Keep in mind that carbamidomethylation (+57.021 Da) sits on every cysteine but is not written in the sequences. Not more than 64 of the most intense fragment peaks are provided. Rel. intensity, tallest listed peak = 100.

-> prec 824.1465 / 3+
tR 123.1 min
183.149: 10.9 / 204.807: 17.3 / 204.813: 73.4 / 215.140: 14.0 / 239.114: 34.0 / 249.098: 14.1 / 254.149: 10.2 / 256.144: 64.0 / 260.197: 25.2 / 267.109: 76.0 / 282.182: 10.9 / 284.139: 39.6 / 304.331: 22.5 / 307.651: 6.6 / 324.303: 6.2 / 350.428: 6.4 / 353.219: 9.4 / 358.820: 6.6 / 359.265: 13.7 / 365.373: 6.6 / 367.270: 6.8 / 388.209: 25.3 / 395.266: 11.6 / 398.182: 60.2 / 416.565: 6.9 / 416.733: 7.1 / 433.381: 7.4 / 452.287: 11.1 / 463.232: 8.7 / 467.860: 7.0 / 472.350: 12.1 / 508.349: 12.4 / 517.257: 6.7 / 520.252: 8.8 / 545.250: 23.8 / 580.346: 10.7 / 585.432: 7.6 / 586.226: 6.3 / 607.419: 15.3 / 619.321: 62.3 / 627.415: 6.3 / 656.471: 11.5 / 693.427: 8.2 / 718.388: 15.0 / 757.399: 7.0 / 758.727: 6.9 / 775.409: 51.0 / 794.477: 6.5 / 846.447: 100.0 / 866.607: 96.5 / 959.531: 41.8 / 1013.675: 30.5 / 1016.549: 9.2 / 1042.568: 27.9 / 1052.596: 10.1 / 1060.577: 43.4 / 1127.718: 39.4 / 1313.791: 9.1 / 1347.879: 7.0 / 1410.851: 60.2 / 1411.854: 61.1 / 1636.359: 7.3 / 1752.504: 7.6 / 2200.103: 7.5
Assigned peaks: [(260.197, "y2"), (359.265, "y3"), (472.350, "y4"), (585.432, "y5"), (656.471, "y6"), (866.607, "y8"), (1013.675, "y9"), (1127.718, "y10"), (1313.791, "y11"), (1410.851, "y12"), (267.109, "b2"), (463.232, "b4"), (520.252, "b5"), (619.321, "b6"), (718.388, "b7"), (775.409, "b8"), (388.209, "b8++"), (846.447, "b9"), (959.531, "b10"), (1060.577, "b11"), (249.098, "b2-H2O"), (757.399, "b8-H2O"), (1042.568, "b11-H2O"), (239.114, "a2"), (215.140, "int. IT"), (254.149, "int. PVG"), (256.144, "int. PW-CO"), (282.182, "int. PLA"), (284.139, "int. PW"), (353.219, "int. PVGV"), (395.266, "int. PLAL"), (398.182, "int. PWN"), (452.287, "int. PVGVV"), (508.349, "int. PLALL"), (545.250, "int. PWNF"), (607.419, "int. PLALLV"), (1411.854, "y12 isotope")]
ID: HEPVGVVGAITPWNFPLALLVLK
Confidence in the match: 99%
Alternatives: none
PTMs: none
Theoretical neutral mass: 2469.4148 Da
Precursor mass error: +1.2 ppm
Explained intensity: 80%
Bonds covered: 18 of 22
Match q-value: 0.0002
Measured neutral mass: 2469.418 Da
Stretches of unproven order: H1-E2, P3-V4, P16-L17, L22-K23

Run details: Peptides were generated by digestion with trypsin. The mass spectrometer was Q Exactive.